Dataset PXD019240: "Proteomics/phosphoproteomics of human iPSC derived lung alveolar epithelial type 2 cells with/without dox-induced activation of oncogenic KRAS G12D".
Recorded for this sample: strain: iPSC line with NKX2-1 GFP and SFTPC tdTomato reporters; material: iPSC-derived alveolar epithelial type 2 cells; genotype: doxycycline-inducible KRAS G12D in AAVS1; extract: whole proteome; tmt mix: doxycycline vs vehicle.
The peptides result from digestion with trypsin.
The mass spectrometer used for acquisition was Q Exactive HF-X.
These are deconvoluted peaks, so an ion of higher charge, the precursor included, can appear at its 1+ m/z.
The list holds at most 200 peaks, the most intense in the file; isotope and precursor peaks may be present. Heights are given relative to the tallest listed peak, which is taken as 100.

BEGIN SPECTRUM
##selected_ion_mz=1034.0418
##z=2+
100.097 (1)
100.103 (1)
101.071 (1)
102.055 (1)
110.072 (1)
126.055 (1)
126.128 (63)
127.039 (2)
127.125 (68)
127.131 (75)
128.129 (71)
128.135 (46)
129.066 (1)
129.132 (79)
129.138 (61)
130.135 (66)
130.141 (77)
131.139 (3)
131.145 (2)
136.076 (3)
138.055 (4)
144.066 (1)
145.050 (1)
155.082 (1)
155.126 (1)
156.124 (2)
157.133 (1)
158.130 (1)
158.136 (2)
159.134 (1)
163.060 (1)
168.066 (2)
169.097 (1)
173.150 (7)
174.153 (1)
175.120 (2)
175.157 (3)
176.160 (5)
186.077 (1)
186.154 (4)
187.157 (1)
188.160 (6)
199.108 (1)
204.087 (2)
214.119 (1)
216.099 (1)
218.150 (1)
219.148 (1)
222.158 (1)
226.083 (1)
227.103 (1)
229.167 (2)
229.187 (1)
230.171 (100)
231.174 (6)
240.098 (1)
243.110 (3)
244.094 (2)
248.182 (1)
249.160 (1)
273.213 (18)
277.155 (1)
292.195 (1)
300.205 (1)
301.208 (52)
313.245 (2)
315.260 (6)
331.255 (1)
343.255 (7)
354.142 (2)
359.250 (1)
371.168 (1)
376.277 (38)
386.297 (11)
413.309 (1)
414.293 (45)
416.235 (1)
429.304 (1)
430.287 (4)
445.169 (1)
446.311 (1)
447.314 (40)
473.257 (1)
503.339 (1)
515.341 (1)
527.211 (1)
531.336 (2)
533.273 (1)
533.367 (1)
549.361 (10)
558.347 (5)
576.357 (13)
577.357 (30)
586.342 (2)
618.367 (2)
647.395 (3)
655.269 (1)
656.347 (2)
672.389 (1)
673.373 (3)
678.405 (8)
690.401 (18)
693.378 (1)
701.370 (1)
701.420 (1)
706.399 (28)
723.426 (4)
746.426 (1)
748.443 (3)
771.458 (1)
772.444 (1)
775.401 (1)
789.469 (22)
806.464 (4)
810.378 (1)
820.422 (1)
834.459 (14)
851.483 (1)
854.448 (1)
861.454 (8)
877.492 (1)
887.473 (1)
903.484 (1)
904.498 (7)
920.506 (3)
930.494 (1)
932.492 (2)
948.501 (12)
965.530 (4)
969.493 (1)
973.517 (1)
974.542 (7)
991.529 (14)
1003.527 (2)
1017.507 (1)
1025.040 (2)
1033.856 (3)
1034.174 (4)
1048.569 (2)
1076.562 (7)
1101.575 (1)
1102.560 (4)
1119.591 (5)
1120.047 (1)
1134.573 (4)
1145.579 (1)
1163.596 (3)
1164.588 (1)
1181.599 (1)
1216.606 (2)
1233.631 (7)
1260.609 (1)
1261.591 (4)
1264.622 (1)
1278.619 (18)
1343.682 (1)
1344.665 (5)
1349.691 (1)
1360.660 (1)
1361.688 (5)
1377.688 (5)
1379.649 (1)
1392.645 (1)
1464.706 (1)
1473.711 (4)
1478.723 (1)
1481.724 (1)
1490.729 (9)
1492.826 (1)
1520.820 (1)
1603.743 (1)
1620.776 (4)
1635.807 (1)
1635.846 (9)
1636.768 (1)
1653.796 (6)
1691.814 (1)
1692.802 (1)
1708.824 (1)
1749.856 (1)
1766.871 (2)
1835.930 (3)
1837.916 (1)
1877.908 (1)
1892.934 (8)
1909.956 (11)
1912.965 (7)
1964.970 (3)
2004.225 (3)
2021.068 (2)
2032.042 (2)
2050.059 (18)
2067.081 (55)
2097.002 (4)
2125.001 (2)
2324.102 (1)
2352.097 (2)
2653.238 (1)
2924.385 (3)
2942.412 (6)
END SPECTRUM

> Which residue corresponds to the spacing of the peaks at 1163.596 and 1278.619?
The separation is 115.023, consistent with aspartate (D) at residue mass 115.027.

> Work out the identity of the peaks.
- immonium Q, 101.071
- immonium E, 102.055
- tag reporter, 126.128
- tag reporter, 127.125
- tag reporter, 127.131
- tag reporter, 128.129
- tag reporter, 128.135
- tag reporter, 129.132
- tag reporter, 129.138
- tag reporter, 130.135
- tag reporter, 130.141
- tag reporter, 131.139
- tag reporter, 131.145
- immonium Y, 136.076
- internal-VN, 214.119
- internal-QS, 216.099
- internal-NE-H2O, 226.083
- intact tag, 230.171
- intact tag M+1, 231.174
- internal-QN, 243.110
- internal-NE, 244.094
- internal-LY-CO, 249.160
- a1, 273.213
- internal-LY, 277.155
- b1, 301.208
- y1-NH3, 359.250
- internal-QNQ, 371.168
- y1, 376.277
- a2, 386.297
- b2, 414.293
- y2-H2O, 429.304
- y2-NH3, 430.287
- internal-NQSD, 445.169
- y2, 447.314
- a3, 549.361
- y3-H2O, 558.347
- y3, 576.357
- b3, 577.357
- y4-H2O, 672.389
- y4-NH3, 673.373
- a4, 678.405
- y4, 690.401
- b4, 706.399
- y5-H2O, 771.458
- y5-NH3, 772.444
- y5, 789.469
- a5, 806.464
- b5, 834.459
- y6-NH3, 887.473
- y6, 904.498
- a6, 920.506
- b6-H2O, 930.494
- b6, 948.501
- y7-H2O, 973.517
- y7, 991.529
- parent-H2O++, 1025.040
- a7, 1048.569
- b7, 1076.562
- y8-H2O, 1101.575
- y8-NH3, 1102.560
- y8, 1119.591
- b8-H2O, 1145.579
- b8, 1163.596
- y9-NH3, 1216.606
- y9, 1233.631
- b9-H2O, 1260.609
- b9-NH3, 1261.591
- b9, 1278.619
- y10-H2O, 1343.682
- y10-NH3, 1344.665
- a10, 1349.691
- b10-NH3, 1360.660
- y10, 1361.688
- b10, 1377.688
- b11-H2O, 1473.711
- y11, 1490.729
- b12-NH3, 1603.743
- b12, 1620.776
- y12-NH3, 1636.768
- y12, 1653.796
- b13, 1691.814
- y13-NH3, 1749.856
- y13, 1766.871
- parent, 2067.081

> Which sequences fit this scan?
[TMT6plex]-ALYEQNQSDVNEAK[TMT6plex] - high

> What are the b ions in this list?
b1, b2, b3, b4, b5, b6, b7, b8, b9, b10, b12 and b13.

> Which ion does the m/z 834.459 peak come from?
m/z 834.459 is labelled b5, which refers to the first 5 residues (ALYEQ), charge 1+.